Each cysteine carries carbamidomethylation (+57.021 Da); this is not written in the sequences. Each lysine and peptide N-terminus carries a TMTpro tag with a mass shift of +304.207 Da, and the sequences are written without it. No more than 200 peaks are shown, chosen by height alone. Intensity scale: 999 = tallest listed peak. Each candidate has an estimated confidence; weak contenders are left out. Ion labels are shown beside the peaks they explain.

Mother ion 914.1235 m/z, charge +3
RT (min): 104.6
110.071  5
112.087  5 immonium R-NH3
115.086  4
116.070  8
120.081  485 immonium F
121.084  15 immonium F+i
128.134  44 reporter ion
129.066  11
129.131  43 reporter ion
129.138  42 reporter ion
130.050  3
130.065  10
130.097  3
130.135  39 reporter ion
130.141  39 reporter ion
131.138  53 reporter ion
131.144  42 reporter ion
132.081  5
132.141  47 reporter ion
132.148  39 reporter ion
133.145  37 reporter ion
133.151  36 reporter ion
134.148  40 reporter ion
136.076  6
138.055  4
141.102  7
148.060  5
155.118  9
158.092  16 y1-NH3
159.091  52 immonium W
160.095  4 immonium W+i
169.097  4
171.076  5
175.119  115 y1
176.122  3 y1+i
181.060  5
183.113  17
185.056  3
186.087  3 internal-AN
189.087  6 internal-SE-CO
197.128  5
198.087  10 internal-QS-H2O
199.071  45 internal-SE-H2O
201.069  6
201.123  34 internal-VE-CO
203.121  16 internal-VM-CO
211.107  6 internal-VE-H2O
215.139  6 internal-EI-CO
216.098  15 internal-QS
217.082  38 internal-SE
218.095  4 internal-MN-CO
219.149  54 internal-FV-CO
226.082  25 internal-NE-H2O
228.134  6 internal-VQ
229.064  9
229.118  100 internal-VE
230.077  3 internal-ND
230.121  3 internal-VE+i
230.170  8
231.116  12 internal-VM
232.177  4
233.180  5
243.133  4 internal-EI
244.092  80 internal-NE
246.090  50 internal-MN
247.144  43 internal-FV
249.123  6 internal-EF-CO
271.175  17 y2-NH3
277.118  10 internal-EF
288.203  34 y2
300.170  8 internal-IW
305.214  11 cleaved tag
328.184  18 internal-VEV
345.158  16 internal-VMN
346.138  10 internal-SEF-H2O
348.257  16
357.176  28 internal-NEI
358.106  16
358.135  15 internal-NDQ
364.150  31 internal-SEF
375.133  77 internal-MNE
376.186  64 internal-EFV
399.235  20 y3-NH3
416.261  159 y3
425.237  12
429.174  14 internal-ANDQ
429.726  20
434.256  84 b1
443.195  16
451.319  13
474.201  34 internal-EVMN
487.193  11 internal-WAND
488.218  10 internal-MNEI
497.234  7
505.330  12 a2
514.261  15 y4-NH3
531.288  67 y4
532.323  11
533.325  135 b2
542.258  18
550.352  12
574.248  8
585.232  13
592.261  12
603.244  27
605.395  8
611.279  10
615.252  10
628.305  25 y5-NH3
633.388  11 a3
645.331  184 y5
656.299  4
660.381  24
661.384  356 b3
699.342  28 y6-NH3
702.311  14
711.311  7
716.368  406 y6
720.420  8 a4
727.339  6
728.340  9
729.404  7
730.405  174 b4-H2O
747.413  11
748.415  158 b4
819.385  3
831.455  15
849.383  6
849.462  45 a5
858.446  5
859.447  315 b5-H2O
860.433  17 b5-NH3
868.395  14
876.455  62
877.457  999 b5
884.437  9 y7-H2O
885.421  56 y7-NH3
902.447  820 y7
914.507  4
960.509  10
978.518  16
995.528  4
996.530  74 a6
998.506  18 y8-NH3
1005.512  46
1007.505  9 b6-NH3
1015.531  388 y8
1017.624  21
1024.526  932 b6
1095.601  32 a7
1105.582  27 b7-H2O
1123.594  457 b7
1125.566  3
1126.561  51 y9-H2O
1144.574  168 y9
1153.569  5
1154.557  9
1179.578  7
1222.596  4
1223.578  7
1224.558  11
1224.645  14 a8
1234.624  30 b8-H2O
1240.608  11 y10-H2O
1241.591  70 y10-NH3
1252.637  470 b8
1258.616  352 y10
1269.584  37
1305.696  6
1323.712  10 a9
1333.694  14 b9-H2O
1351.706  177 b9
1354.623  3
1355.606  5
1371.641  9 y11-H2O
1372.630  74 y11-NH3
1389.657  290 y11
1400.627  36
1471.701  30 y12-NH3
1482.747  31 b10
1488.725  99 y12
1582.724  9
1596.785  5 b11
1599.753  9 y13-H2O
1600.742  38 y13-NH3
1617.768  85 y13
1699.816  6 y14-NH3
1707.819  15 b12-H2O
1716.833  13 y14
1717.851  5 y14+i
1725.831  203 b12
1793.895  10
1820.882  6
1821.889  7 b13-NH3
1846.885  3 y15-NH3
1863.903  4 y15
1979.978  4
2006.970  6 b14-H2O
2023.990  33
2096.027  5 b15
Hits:
* EVQSEFVEVMNEIWANDQIR [very strong]
Elemental formula: C114[13C]7H187N29[15N]2O39S
Calculated mass: 2739.3499 Da
Precursor mass error: -0.4 ppm
Matched intensity: 92%
Bonds covered: 19 of 19
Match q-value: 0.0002

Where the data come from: Sample organism: Rattus norvegicus. Experimental condition: material: hippocampus; time: aged (70 weeks old at start); tmt mix: ethanol gavage and water gavage rats; fraction: 21. Enzymatic digestion was performed using trypsin. The instrument in this experiment was Q Exactive HF.